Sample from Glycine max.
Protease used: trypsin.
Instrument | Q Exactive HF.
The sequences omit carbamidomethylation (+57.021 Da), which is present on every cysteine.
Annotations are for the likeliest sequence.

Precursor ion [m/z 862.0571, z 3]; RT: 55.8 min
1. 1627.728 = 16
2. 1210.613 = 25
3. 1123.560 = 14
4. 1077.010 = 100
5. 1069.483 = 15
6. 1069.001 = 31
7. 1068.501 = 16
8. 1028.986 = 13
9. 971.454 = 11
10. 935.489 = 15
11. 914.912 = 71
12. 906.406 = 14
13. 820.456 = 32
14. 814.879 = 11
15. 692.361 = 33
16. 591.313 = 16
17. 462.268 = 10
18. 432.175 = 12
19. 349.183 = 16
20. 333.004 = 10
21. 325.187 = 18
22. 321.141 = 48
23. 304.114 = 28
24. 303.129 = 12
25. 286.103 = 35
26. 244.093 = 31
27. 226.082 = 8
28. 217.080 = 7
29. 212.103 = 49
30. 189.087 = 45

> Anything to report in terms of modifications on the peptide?
No, nothing to report.

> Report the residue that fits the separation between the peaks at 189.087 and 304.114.
Spacing 115.027 -> aspartate (D), residue mass 115.027.

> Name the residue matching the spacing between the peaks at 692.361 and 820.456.
Delta = 128.095; match: lysine (K) (residue mass 128.095).

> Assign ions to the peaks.
- b2, 189.09
- int(PN), 212.10
- int(DQ), 244.09
- b3-H2O, 286.10
- b3, 304.11
- int(PNL), 325.19
- y3, 349.18
- b4, 432.18
- y4, 462.27
- y5, 591.31
- y6, 692.36
- y7, 820.46
- y17-NH3²⁺, 906.41
- y17²⁺, 914.91
- y8, 935.49
- y18²⁺, 971.45
- y20-NH3²⁺, 1068.50
- y20-NH3²⁺ isotope, 1069.00
- y20²⁺, 1077.01
- y10, 1123.56
- y15, 1627.73

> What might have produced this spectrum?
STDQPNLSNSSNESSTDKTELSSR [confident, 99%]

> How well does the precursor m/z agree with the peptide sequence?
Theoretical m/z 862.0584; mass error -1.5 ppm.

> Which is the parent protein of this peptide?
DUF3082 domain-containing protein (LOC100799393, I1LV38), residues 244 to 267.